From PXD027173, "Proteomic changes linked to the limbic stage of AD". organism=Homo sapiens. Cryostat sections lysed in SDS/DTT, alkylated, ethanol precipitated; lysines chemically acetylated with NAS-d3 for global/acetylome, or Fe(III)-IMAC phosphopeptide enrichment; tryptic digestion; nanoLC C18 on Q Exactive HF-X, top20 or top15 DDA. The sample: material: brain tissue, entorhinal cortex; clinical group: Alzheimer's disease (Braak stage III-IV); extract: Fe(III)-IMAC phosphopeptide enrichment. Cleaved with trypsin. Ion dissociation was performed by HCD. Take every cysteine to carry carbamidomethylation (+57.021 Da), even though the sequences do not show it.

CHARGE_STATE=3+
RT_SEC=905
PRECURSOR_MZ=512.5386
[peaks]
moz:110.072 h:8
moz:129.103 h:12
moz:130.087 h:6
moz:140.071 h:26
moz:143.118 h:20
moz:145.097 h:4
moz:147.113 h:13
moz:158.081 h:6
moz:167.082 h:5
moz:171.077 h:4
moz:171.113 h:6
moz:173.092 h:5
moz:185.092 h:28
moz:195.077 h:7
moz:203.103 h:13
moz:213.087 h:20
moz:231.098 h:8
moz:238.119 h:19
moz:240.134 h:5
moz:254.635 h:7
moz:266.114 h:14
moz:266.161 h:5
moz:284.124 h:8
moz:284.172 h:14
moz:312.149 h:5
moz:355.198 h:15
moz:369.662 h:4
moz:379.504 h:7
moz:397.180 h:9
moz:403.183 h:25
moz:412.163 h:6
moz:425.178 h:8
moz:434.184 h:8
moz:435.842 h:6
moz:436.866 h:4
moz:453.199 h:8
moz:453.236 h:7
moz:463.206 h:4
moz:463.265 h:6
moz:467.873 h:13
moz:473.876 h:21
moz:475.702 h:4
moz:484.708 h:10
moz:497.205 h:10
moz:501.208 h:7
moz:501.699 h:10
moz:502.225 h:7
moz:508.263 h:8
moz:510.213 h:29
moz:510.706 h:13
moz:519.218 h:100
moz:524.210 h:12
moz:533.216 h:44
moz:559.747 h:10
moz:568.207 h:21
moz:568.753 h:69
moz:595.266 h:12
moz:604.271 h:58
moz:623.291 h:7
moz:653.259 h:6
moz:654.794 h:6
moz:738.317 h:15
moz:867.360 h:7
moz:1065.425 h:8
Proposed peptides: {"ETAVS[Phospho]TEDDSHHK": 0.55, "ETAVST[Phospho]EDDSHHK": 0.45}
Protein's organism: Homo sapiens | Precursor neutral mass: 1534.594 Da
Fragment assignments, assuming the first: 110.07 -> Imm-H, 129.10 -> y1-H2O+, 130.09 -> y1-NH3+, 143.12 -> internal AV-CO, 145.10 -> internal TA-CO, 147.11 -> y1+, 171.11 -> internal AV, 173.09 -> internal TA, 203.10 -> a2+, 213.09 -> b2-H2O+, 231.10 -> b2+, 254.64 -> y4++, 266.16 -> y2-H2O+, 284.12 -> b3-H2O+, 284.17 -> y2+, 312.15 -> y5++, 369.66 -> y6++, 412.16 -> y10+++, 425.18 -> y7-H2O++, 434.18 -> y7++, 435.84 -> y11+++, 475.70 -> y8-H2O++, 484.71 -> y8++, 508.26 -> y4+, 519.22 -> y9-H3PO4++, 568.21 -> b5+, 568.75 -> y10-H3PO4++, 604.27 -> y11-H3PO4++, 623.29 -> y5+, 653.26 -> y11++, 654.79 -> y12-H3PO4++, 738.32 -> y6+, 867.36 -> y7+